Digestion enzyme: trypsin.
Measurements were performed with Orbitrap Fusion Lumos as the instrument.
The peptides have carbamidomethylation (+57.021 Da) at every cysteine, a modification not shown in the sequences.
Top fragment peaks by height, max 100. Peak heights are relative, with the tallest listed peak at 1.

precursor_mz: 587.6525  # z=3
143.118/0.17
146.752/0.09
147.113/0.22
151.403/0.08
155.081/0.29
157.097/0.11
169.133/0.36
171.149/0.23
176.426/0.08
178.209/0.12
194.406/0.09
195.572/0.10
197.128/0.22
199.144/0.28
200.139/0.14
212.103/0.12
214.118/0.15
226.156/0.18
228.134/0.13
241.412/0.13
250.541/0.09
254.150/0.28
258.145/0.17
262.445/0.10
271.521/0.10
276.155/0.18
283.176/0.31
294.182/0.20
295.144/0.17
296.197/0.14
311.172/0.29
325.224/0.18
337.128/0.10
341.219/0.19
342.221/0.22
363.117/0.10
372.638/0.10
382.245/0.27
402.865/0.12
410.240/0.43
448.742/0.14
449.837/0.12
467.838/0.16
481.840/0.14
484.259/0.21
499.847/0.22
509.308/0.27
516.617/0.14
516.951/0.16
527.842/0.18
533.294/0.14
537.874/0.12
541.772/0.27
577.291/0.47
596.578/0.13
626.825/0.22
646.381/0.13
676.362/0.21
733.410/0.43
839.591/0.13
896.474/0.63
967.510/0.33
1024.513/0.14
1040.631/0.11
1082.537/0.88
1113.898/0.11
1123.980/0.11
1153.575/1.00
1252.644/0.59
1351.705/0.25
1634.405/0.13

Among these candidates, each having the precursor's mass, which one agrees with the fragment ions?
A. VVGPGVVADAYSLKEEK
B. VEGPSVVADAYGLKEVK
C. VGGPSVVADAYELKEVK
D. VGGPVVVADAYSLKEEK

D fits best.

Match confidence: 99%
Ions assigned:
y1: 147.113
y2: 276.155
y4: 533.294
y5: 646.381
y6: 733.410
y7: 896.474
y7^2: 448.742
y8: 967.510
y8^2: 484.259
y9: 1082.537
y9^2: 541.772
y10: 1153.575
y10^2: 577.291
y11: 1252.644
y11^2: 626.825
y12: 1351.705
y12^2: 676.362
y14^3: 516.617
b2: 157.097
b3: 214.118
b4: 311.172
b5: 410.240
b6: 509.308
y2-H2O: 258.145
a4: 283.176
a5: 382.245
int GP: 155.081
int PV-CO: 169.133
int VV-CO: 171.149
int PV: 197.128
int VV: 199.144
int GGP: 212.103
int GPV: 254.150
int PVV: 296.197
y14^3 M+1: 516.951